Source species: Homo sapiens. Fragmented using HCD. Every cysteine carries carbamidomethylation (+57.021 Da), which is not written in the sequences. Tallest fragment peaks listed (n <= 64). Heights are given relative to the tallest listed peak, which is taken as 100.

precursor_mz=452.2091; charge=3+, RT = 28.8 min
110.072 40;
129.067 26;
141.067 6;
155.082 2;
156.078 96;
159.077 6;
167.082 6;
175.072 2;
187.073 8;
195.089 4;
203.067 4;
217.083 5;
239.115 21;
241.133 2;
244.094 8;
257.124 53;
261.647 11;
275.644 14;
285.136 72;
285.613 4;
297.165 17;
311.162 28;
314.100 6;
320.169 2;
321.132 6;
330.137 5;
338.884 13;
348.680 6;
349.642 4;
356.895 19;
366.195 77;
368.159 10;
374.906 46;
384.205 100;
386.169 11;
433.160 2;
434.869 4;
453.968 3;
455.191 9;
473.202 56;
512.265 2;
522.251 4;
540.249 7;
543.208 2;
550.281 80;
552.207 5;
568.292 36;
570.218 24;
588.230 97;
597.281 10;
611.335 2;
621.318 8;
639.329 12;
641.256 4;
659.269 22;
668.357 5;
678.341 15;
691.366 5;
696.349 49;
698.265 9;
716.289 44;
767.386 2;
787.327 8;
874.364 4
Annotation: [(156.078, "y1"), (257.124, "y2"), (129.067, "y2^2+"), (386.169, "y3"), (473.202, "y4"), (588.230, "y5"), (659.269, "y6"), (330.137, "y6^2+"), (716.289, "y7"), (787.327, "y8"), (874.364, "y9"), (285.136, "b2"), (384.205, "b3"), (241.133, "b4^2+"), (568.292, "b5"), (639.329, "b6"), (320.169, "b6^2+"), (696.349, "b7"), (348.680, "b7^2+"), (767.386, "b8"), (239.115, "y2-H2O"), (368.159, "y3-H2O"), (455.191, "y4-H2O"), (570.218, "y5-H2O"), (285.613, "y5-H2O^2+"), (641.256, "y6-H2O"), (321.132, "y6-H2O^2+"), (349.642, "y7-H2O^2+"), (366.195, "b3-H2O"), (550.281, "b5-H2O"), (275.644, "b5-H2O^2+"), (621.318, "b6-H2O"), (311.162, "b6-H2O^2+"), (678.341, "b7-H2O"), (611.335, "a6"), (668.357, "a7"), (141.067, "SA-H2O internal"), (159.077, "SA internal"), (175.072, "DS-CO internal"), (187.073, "AD internal"), (203.067, "DS internal"), (217.083, "SE internal"), (244.094, "GAD internal"), (433.160, "DSET internal"), (110.072, "Imm-H")]
Proposed peptide: HFVPSAGADSETH (99%)
Calculated monoisotopic mass: 1353.5949 Da; Organism: Homo sapiens; Measured neutral mass: 1353.605 Da; Residues whose order the peaks leave open: H1-F2